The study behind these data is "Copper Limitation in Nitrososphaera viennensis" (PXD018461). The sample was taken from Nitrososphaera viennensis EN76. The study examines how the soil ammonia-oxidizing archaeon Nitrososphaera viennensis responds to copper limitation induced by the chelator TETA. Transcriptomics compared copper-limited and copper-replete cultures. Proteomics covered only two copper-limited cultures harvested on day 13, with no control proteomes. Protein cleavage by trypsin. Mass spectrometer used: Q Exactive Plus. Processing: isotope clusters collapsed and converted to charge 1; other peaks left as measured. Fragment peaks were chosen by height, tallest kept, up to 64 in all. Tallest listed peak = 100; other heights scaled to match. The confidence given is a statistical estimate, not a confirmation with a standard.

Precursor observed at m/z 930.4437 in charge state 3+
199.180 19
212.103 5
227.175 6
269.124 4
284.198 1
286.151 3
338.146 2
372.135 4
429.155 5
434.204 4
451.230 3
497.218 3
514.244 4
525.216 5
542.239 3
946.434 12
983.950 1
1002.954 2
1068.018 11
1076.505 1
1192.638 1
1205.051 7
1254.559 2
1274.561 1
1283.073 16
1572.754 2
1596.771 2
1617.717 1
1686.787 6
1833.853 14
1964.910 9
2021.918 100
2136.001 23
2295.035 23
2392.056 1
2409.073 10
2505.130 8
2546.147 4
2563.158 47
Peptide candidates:
* IIGPNC[+57.0215]IGMFNGANRLDC[+57.0215]AFQGHAR (confidence 90%)
Formula: C118H185N39O34S3
Calculated monoisotopic mass: 2788.3108 Da
Mass error: -0.6 ppm
Explained intensity: 79%
Cleavages seen: 11 of 24
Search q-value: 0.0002
Organism: Nitrososphaera viennensis
Ion assignments:
y18 2021.918
y23 2563.158
y20 2295.035
a2 199.180
y16 1833.853
y8 946.434
y19^2 1068.018
y21 2409.073
y17 1964.910
y21^2 1205.051
b2 227.175
y15 1686.787
internal-GPNC[+57.0215] 429.155
internal-PN 212.103
internal-PNC[+57.0215] 372.135
y23-17 2546.147
internal-GPN 269.124
internal-PNC[+57.0215]IG 542.239
y14 1572.754
y18-17^2 1002.954
y21-17 2392.056
b3 284.198